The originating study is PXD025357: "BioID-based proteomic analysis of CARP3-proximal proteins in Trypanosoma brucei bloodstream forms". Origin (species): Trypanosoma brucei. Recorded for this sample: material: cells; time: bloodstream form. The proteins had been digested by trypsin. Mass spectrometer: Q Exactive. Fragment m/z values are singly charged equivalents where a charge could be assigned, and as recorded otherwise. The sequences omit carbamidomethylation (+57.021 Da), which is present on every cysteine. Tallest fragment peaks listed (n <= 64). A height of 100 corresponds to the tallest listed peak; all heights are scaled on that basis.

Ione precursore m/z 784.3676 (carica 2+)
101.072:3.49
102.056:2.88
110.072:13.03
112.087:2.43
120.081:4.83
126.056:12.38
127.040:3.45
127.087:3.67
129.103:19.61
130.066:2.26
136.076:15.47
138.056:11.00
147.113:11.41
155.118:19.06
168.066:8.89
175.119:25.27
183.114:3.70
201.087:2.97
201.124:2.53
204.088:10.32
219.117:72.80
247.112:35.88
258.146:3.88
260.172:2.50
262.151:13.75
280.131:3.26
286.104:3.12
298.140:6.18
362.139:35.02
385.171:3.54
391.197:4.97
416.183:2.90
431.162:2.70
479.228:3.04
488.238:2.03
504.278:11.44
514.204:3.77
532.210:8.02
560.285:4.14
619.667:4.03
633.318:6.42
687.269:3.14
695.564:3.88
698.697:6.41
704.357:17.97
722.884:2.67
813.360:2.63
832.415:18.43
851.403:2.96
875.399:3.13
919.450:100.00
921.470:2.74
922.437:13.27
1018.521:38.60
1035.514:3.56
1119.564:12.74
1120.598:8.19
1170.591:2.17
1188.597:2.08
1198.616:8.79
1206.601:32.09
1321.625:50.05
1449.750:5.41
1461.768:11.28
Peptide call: M(+15.99)VDSTVSQAELESR
P(correct): 99%
Mods: oxidation on M1
Elemental formula: C62H106N18O27S
Monoisotopic mass: 1566.7196 Da
Explained intensity: 68%
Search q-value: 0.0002
Protein: AN1-type domain-containing protein (Tb10.389.0540, Q388U9)
Position in protein: 208-221
Observed mass: 1566.721 Da
Stretches of unproven order: M1-V2
Ion assignments:
101.072  Q immonium
102.056  E immonium
112.087  R-NH3 immonium
175.119  y1
183.114  b2-CH4SO
201.087  int. AE
201.124  int. TV
219.117  a2
247.112  b2
262.151  y2
298.140  b3-CH4SO
362.139  b3
385.171  b4-CH4SO
391.197  y3
431.162  b4-H2O
504.278  y4
532.210  b5-H2O
560.285  y10^2
633.318  y5
704.357  y6
832.415  y7
919.450  y8
1018.521  y9
1119.564  y10
1188.597  y11-H2O
1206.601  y11
1321.625  y12